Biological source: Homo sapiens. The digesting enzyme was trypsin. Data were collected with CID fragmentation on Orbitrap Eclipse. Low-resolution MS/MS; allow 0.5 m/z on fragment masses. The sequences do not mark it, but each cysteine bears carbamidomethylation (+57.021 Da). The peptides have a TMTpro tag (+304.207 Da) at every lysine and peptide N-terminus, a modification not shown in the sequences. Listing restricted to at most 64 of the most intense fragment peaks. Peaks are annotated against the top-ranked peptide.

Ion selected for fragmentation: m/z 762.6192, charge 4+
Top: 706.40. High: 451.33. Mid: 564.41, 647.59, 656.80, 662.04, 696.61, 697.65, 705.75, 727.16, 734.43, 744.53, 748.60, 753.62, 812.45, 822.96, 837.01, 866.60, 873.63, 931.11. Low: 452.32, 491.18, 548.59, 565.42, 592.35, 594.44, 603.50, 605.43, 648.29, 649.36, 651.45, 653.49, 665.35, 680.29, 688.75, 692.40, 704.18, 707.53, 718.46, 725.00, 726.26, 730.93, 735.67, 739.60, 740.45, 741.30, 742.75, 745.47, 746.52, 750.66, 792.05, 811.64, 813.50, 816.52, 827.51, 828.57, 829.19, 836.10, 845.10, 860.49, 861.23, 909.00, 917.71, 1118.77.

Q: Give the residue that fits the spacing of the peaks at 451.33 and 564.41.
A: Delta = 113.08; match: leucine or isoleucine (L/I) (residue mass 113.08).

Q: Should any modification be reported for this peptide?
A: No modification to report.

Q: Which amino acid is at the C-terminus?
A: The residue is lysine (K).

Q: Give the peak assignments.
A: y1 (451.33), y2 (564.41), y12(2+) (845.10), y13(2+) (873.63), y14(2+) (931.11), y17(2+) (1118.77), b3 (665.35), b4 (812.45), y1 iso1 (452.32), y2 iso1 (565.42), b4 iso1 (813.50)

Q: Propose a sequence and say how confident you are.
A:
#1 SICFPDYDGPNTYEDAGNYIK: 99%

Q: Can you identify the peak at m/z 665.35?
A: The peak at m/z 665.35 is assigned to b3, which represents the first 3 residues (SIC), charge 1+.

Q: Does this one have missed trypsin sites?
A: No missed cleavages.